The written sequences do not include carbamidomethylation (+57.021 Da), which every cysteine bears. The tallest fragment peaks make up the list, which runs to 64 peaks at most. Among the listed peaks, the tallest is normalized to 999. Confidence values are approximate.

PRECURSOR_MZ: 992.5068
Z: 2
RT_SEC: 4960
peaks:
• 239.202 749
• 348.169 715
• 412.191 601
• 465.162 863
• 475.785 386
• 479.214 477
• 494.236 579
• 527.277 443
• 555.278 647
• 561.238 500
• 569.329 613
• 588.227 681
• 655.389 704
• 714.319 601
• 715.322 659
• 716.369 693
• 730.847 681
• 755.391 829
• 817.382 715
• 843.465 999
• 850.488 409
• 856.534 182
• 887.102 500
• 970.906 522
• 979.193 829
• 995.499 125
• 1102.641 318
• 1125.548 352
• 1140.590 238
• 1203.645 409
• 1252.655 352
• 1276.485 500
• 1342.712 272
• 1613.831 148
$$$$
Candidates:
  ADALGVDIITTSLGYFGDR (90%)
Mods: none; Theoretical neutral mass: 1982.9949 Da; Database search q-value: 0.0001; Protein: Por secretion system C-terminal sorting domain-containing protein (SAMN05444388_105136, A0A1M5NVC3); Residues: 268-286; Species: Flavobacterium johnsoniae; Observed mass: 1982.999 Da
Assignments: y4 494.236 | b6 527.277 | y6 714.319 | b8 755.391 | b13-H2O 1252.655 | y12 1342.712 | y15 1613.831

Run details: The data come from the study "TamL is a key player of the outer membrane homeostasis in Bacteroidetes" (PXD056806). Sample organism: Flavobacterium johnsoniae. Conditions of this sample: medium: CYE medium. Digestion protease: trypsin. Instrument of acquisition: timsTOF Pro.